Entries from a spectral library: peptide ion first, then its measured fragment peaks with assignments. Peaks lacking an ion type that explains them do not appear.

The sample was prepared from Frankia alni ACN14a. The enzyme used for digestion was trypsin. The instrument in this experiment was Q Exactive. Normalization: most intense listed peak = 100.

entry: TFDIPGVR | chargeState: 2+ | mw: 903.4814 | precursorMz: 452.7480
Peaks
70.066=8 P immonium
72.082=15 V immonium
74.061=18 a1
86.097=49 L/I immonium
88.040=7 D immonium
120.081=19 F immonium
155.082=2 int. PG
158.092=3 y1-NH3
175.119=22 y1
214.635=2 y4++
221.129=100 a2
249.124=17 b2
254.150=3 int. PGV
263.102=4 int. FD
271.177=2 y5++
274.188=2 y2
331.208=2 y3
346.139=2 b3-H2O
364.151=27 b3
411.235=10 y4-NH3
428.262=57 y4
541.346=28 y5
656.373=35 y6
803.437=1 y7
END
Probability correct: 99%

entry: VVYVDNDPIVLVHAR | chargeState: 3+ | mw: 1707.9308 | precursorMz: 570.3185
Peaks
136.076=84 Y immonium
171.149=100 a2
175.119=20 y1
183.149=16 int. PI-CO
185.165=4 int. IV-CO
187.108=5 int. VD-CO
199.144=50 b2
202.082=2 int. DN-CO
211.144=11 int. PI
213.160=4 int. IV
215.103=5 int. VD
230.077=12 int. DN
235.144=64 int. VY-CO
246.156=9 y2
263.139=20 int. VY
310.213=18 int. PIV
326.173=2 int. DPI
329.145=4 int. VDN
345.105=20 int. DND
347.724=2 y6++
362.208=11 b3
366.189=4 y3-NH3
378.166=5 int. YVD
383.216=29 y3
423.296=5 int. PIVL
442.155=4 int. DNDP
444.172=11 int. VDND
452.790=24 y8++
482.283=30 y4
492.210=2 int. YVDN
510.304=5 y9++
595.368=47 y5
624.841=11 y11++
674.371=6 y12++
694.437=52 y6
805.372=2 b7
807.522=12 y7
904.573=86 y8
1019.602=13 y9
1133.651=6 y10
1248.666=21 y11
END
Probability correct: 99%

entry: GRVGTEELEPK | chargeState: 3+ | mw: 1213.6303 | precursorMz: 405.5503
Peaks
84.045=26 E-H2O immonium
84.081=11 K-NH3 immonium
86.097=38 L/I immonium
101.107=2 K immonium
102.055=41 E immonium
112.087=5 R-NH3 immonium
129.102=22 y1-H2O
130.087=8 y1-NH3
147.113=17 y1
197.103=10 b2-NH3
214.130=11 b2
226.155=12 y2-H2O
227.133=3 b5-H2O++
244.166=100 y2
285.203=4 a3
291.655=7 b6-H2O++
313.198=4 b3
355.198=25 y3-H2O
370.219=10 b4
373.210=5 y3
443.274=7 a5
453.257=20 b5-H2O
471.267=20 b5
486.293=15 y4
572.318=6 a6
600.309=20 b6
615.335=16 y5
701.357=4 a7
726.368=4 y6-H2O
729.354=9 b7
744.375=2 y6
END
Probability correct: 99%

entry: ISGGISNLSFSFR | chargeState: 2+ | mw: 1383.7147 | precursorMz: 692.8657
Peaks
120.081=18 F immonium
143.118=11 int. GI-CO
158.093=4 y1-NH3
171.113=5 int. GI
173.129=31 a2
175.119=28 y1
183.113=5 b2-H2O
200.139=7 int. NL-CO
201.124=28 b2
202.083=15 int. SN
207.113=3 int. SF-CO
228.134=6 int. NL
235.108=22 int. SF
240.134=8 b3-H2O
258.144=4 b3
287.172=29 a4
297.156=8 b4-H2O
315.166=41 b4
322.188=7 y2
392.192=3 y3-NH3
400.256=13 a5
402.198=3 int. SNLS
409.220=13 y3
428.249=3 b5
556.286=15 y4
584.299=3 y11-NH3++
612.298=4 b7-NH3
629.324=3 b7
643.320=48 y5
756.405=20 y6
853.419=3 y7-NH3
870.448=24 y7
939.464=5 y8-H2O
940.461=6 y8-NH3
957.480=100 y8
1070.562=9 y9
1127.583=10 y10
1184.606=33 y11
1253.627=3 y12-H2O
1254.634=4 y12-H2O iso1
1271.641=27 y12
END
Probability correct: 99%